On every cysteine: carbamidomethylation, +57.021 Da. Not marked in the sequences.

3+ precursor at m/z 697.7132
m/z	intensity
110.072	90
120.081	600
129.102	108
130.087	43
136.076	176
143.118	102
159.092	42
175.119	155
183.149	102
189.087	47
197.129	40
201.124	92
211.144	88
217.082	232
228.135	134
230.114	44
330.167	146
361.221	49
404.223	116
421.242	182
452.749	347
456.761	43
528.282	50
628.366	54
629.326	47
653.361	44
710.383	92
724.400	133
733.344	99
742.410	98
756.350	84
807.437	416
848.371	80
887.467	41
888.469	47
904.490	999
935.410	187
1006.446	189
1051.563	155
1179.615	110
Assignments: 175.119 y(1) +R | 710.383 y(6) | 807.437 y(7) +P | 404.223 y(7)++ | 904.490 y(8) +P | 452.749 y(8)++ | 1051.563 y(9) +F | 1179.615 y(11) +GA | 230.114 b(2) +TQ | 629.326 b(6) | 742.410 b(7) +I | 887.467 y(8)-NH3 | 724.400 b(7)-H2O | 201.124 int(SI) | 228.135 int(VAG) | 120.081 imm(F) | 136.076 imm(Y)
Candidate sequences:
1. TQQLASIVAGAFPPSAIYTR (confidence 0.90)
PTMs: none
Chemical formula: C95H151N25O28
Monoisotopic mass: 2090.1160 Da
Explained intensity: 64%
Backbone bonds with an ion: 9 of 19
Source protein: 12S rRNA N(4)-cytidine methyltransferase METTL15 (METTL15, A6NJ78)
Protein positions: 251-270
Protein's organism: Homo sapiens
Observed mass: 2090.118 Da
Order not fixed by the main ion series: T1-Q2, Q3-S6, V8-A9, G10-A11, S15-T19

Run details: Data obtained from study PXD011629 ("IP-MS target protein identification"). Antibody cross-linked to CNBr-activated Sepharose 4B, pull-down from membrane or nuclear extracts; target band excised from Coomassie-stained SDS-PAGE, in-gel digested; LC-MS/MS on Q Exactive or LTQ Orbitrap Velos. Conditions of this sample: material: SDS-PAGE gel band of immunoprecipitate; treatment: immunoprecipitation with monoclonal antibody; extract: antibody pull-down, in-gel digest. Enzyme used for proteolysis: trypsin. These are HCD spectra.